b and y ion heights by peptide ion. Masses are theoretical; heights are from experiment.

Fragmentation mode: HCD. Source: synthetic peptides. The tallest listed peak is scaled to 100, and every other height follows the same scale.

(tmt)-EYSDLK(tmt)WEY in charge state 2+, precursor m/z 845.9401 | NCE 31
'755.40','100' [b8++] '724.34','82' [b4+] '597.84','58' [b6++] '967.55','49' [y5+]
'690.88','40' [b7++] '359.21','34' [b1+] '837.42','34' [b5+] '854.46','30' [y4+]
'1332.67','27' [y8+] '1169.60','18' [y7+] '522.28','16' [b2+] '609.31','8' [b3+]
'1082.57','8' [y6+] '1194.68','4' [b6+] '497.20','1' [y3+]

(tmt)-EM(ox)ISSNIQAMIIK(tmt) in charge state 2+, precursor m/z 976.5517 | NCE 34
'376.28','100' [y1+] '489.36','62' [y2+] '359.21','39' [b1+] '602.44','30' [y3+]
'804.52','28' [y5+] '932.58','25' [y6+] '733.48','20' [y4+] '506.25','19' [b2+]
'907.44','14' [b6+] '619.33','13' [b3+] '1020.52','11' [b7+] '1333.77','9' [y10+]
'706.36','8' [b4+] '1159.71','8' [y8+] '1246.74','8' [y9+] '1148.58','7' [b8+]
'1350.66','7' [b10+] '1045.66','6' [y7+] '793.40','5' [b5+] '1219.62','5' [b9+]
'1463.74','4' [b11+] '1576.83','3' [b12+] '1446.86','2' [y11+] '1593.89','2' [y12+]

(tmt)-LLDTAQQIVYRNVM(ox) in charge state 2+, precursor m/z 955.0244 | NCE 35
'571.37','100' [b3+] '343.25','70' [b1+] '999.57','37' [b7+] '456.34','31' [b2+]
'822.97','29' [b12++] '872.50','28' [b13++] '1112.65','26' [b8+] '871.51','24' [b6+]
'743.45','23' [b5+] '672.41','22' [b4+] '765.95','21' [b11++] '1211.72','19' [b9+]
'1338.68','9' [y11+] '1374.78','8' [b10+] '166.05','5' [y1+] '698.33','5' [y5+]
'797.40','5' [y6+] '1566.79','5' [y13+] '535.27','3' [y4+] '910.48','3' [y7+]
'1038.54','3' [y8+] '1166.60','3' [y9+] '1453.71','3' [y12+] '265.12','2' [y2+]
'1237.64','2' [y10+] '1644.93','2' [b12+] '379.16','1' [y3+]

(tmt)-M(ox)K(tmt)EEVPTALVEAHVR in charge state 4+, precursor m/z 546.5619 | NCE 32
'546.81','100' [y10++] '546.31','61' [b5++] '680.88','44' [b8++] '611.33','31' [y5+]
'737.42','23' [b9++] '710.39','22' [y6+] '482.28','15' [y4+] '645.36','15' [b7++]
'496.78','9' [b4++] '355.70','6' [y6++] '411.25','6' [y3+] '823.48','6' [y7+]
'175.12','5' [y1+] '412.24','4' [y7++] '241.65','3' [y4++] '637.35','3' [b13+++]
'786.96','3' [b10++] '894.52','3' [y8+] '274.19','2' [y2+] '306.17','2' [y5++]
'206.13','1' [y3++] '432.26','1' [b3++] '851.48','1' [b11++] '995.56','1' [y9+]
'1091.62','1' [b5+]

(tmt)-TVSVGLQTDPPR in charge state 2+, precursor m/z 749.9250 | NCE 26
'369.22','100' [y3+] '1130.63','81' [b9+] '175.12','4' [y1+] '430.29','3' [b2+]
'616.39','3' [b4+] '331.22','2' [b1+] '517.32','2' [b3+] '786.49','2' [b6+]
'883.46','2' [y8+] '914.55','2' [b7+] '1069.56','2' [y10+] '1168.63','2' [y11+]
'673.41','1' [b5+]

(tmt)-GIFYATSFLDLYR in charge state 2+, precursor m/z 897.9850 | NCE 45
'287.19','100' [b1+] '175.12','87' [y1+] '451.27','72' [y3+] '547.34','66' [b3+]
'400.28','56' [b2+] '710.41','49' [b4+] '781.44','24' [b5+] '338.18','14' [y2+]
'882.49','9' [b6+] '566.29','7' [y4+] '969.52','6' [b7+] '679.38','4' [y5+]
'913.48','3' [y7+] '826.45','2' [y6+]

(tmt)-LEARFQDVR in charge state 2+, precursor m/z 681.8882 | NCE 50
'274.19','100' [y2+] '175.12','85' [y1+] '472.30','32' [b2+] '343.25','21' [b1+]
'543.33','10' [b3+] '350.22','2' [b4++] '545.30','2' [b7++] '664.34','2' [y5+]
'699.44','2' [b4+] '846.50','2' [b5+] '974.56','2' [b6+] '1089.59','2' [b7+]
'389.21','1' [y3+]

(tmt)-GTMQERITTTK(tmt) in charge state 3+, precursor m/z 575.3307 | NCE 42
'679.42','100' [y4+] '519.28','85' [b3+] '578.37','81' [y3+] '376.28','79' [y1+]
'477.32','78' [y2+] '647.34','73' [b4+] '776.38','57' [b5+] '466.74','51' [b6++]
'388.24','50' [b2+] '792.50','45' [y5+] '474.81','39' [y6++] '287.19','20' [b1+]
'674.86','10' [b10++] '523.29','7' [b7++] '624.33','6' [b9++] '668.88','6' [y9++]
'573.81','5' [b8++] '719.40','5' [y10++] '539.33','4' [y7++]

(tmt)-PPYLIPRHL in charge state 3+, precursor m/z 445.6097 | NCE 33
'522.31','100' [y4+] '587.34','62' [b3+] '700.42','51' [b4+] '635.40','15' [y5+]
'327.22','11' [b1+] '261.66','10' [y4++] '748.48','8' [y6+] '269.16','7' [y2+]
'533.83','3' [b7++] '132.10','2' [y1+] '425.26','2' [y3+] '602.36','2' [b8++]
'813.51','2' [b5+] '318.20','1' [y5++] '424.28','1' [b2+]

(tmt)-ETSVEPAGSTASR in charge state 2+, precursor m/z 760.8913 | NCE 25
'746.38','100' [y8+] '775.40','97' [b5+] '1162.57','38' [y12+] '359.21','30' [b1+]
'875.42','28' [y9+] '646.36','25' [b4+] '1061.52','16' [y11+] '460.26','15' [b2+]
'175.12','12' [y1+] '547.29','12' [b3+] '943.49','11' [b7+] '1346.66','10' [b12+]
'974.49','8' [y10+] '1259.63','7' [b11+] '1000.51','6' [b8+] '333.19','5' [y3+]
'578.29','4' [y6+]

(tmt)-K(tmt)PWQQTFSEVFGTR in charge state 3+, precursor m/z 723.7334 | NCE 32
'499.81','100' [b4++] '563.84','94' [b5++] '795.94','94' [b9++] '294.22','89' [b1++]
'587.43','79' [b1+] '614.37','76' [b6++] '845.47','56' [b10++] '795.40','51' [y7+]
'1043.52','47' [y9+] '942.47','46' [y8+] '579.32','40' [y5+] '687.90','39' [b7++]
'1582.76','38' [y13+] '1171.57','37' [y10+] '175.12','36' [y1+] '435.78','36' [b3++]
'791.89','29' [y13++] '731.42','27' [b8++] '480.26','22' [y4+] '1299.63','19' [y11+]
'708.37','17' [y6+] '919.01','17' [b11++] '998.04','17' [b13++] '333.19','13' [y3+]
'947.52','12' [b12++] '870.56','7' [b3+] '342.74','5' [b2++] '276.17','4' [y2+]
'1126.68','4' [b5+] '743.36','2' [y12++]

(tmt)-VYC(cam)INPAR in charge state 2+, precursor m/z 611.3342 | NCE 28
'175.12','100' [y1+] '329.24','68' [b1+] '879.46','41' [b5+] '893.43','37' [y7+]
'1047.55','25' [b7+] '343.21','22' [y3+] '652.33','19' [b3+] '765.42','15' [b4+]
'492.30','14' [b2+] '730.37','10' [y6+] '457.25','7' [y4+] '570.34','5' [y5+]
'229.13','3' [y4++] '976.51','2' [b6+]

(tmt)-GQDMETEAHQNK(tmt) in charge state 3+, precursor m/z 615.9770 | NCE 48
'530.28','100' [b3+] '490.32','30' [y2+] '790.36','25' [b5+] '376.28','24' [y1+]
'661.32','23' [b4+] '618.38','21' [y3+] '415.25','14' [b2+] '1020.45','13' [b7+]
'287.19','9' [b1+] '891.41','9' [b6+] '378.22','4' [y4++] '755.44','3' [y4+]
'1091.49','3' [b8+] '826.47','2' [y5+]